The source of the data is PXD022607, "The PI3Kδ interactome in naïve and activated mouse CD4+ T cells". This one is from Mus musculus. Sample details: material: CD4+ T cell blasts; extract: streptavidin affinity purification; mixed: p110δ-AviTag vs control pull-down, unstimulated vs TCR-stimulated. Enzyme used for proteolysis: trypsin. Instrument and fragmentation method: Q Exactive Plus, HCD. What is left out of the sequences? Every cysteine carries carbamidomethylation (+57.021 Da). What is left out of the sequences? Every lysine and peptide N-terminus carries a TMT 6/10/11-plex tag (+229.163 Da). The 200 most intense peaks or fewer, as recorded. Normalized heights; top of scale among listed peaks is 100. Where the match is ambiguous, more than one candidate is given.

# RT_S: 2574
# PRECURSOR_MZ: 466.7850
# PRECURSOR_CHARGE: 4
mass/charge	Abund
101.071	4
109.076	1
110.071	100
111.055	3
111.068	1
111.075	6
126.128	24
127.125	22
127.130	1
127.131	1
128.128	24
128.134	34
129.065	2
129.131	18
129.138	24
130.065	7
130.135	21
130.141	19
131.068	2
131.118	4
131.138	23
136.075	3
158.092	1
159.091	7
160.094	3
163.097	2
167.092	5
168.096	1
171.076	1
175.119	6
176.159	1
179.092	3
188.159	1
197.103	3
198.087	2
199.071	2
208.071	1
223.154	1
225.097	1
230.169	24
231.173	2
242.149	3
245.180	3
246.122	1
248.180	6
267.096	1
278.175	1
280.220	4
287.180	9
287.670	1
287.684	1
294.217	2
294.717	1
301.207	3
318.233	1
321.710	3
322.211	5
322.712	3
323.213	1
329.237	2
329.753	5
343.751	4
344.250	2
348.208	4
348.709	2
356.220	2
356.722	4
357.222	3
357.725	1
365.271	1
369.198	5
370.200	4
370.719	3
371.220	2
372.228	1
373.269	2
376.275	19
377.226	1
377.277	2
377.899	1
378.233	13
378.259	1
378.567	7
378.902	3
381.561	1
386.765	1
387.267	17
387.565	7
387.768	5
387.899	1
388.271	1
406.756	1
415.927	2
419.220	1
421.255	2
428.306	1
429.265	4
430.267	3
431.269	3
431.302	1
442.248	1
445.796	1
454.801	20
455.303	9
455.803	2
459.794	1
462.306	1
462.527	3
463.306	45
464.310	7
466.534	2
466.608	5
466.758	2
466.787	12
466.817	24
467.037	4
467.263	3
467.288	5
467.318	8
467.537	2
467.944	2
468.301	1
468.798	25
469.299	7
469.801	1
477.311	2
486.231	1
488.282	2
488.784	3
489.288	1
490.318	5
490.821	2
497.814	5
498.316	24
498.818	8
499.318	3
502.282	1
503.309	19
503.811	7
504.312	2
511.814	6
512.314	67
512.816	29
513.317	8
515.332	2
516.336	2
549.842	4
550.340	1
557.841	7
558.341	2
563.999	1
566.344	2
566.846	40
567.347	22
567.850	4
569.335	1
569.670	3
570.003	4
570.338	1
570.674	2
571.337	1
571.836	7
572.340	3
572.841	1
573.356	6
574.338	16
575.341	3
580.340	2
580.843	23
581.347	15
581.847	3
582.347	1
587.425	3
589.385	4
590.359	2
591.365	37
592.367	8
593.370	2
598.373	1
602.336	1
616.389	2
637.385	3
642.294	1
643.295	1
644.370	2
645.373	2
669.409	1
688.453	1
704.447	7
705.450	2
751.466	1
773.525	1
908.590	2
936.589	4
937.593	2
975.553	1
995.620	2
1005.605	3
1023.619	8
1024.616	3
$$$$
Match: KVSYSHIQSK
Confidence in the match: almost certain
Modified residues: only the fixed ones; Elemental formula: C76[13C]12H145N18[15N]3O22; Calculated mass: 1863.1187 Da; Mass error: -4.2 ppm; Share of listed intensity explained: 66%; Bond coverage: 9 of 9; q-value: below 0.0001; From protein: Microtubule-associated protein 4 (Map4, P27546); Organism: Mus musculus; Order not shown by the fragments: none
Matched peaks: 101.071 is immonium Q, 110.071 is immonium H, 111.075 is immonium H isotope, 126.128 is reporter ion, 127.125 is reporter ion, 127.130 is reporter ion, 127.131 is reporter ion, 128.128 is reporter ion, 128.134 is reporter ion, 129.131 is reporter ion, 129.138 is reporter ion, 130.135 is reporter ion, 130.141 is reporter ion, 131.138 is reporter ion, 136.075 is immonium Y, 197.103 is SH-CO internal, 223.154 is y2-H2O++, 225.097 is SH internal, 230.169 is cleaved tag, 231.173 is cleaved tag isotope, 242.149 is IQ internal, 287.180 is y3-H2O++, 287.670 is y3-NH3++, 287.684 is y3-H2O++ isotope, 294.217 is b1++, 294.717 is b1++ isotope, 343.751 is b2++, 344.250 is b2++ isotope, 376.275 is y1, 377.277 is y1 isotope, 378.259 is b3-H2O++, 387.267 is b3++, 387.565 is b6+++, 387.768 is b3++ isotope, 387.899 is b6+++ isotope, 388.271 is b3++ 2nd isotope, 421.255 is y5++, 459.794 is b4-H2O++, 462.527 is precursor-NH3++++, 463.306 is y2, 464.310 is y2 isotope, 466.787 is precursor++++, 467.037 is precursor++++ isotope, 467.288 is precursor++++ 2nd isotope, 467.537 is precursor++++ 3rd isotope, 468.798 is b4++, 469.299 is b4++ isotope, 469.801 is b4++ 2nd isotope, 503.309 is b5-H2O++, 503.811 is b5-H2O++ isotope, 504.312 is b5-H2O++ 2nd isotope, 512.314 is b5++, 512.816 is b5++ isotope, 513.317 is b5++ 2nd isotope, 571.836 is b6-H2O++, 572.340 is b6-H2O++ isotope, 572.841 is b6-H2O++ 2nd isotope, 573.356 is y3-H2O, 574.338 is y3-NH3, 575.341 is y3-NH3 isotope, 580.843 is b6++, 581.347 is b6++ isotope, 581.847 is b6++ 2nd isotope, 582.347 is b6++ 3rd isotope, 587.425 is b1, 591.365 is y3, 592.367 is y3 isotope, 593.370 is y3 2nd isotope, 637.385 is b7++, 704.447 is y4, 705.450 is y4 isotope, 773.525 is b3, 908.590 is a4, 936.589 is b4, 937.593 is b4 isotope, 995.620 is a5, 1005.605 is b5-H2O, 1023.619 is b5, 1024.616 is b5 isotope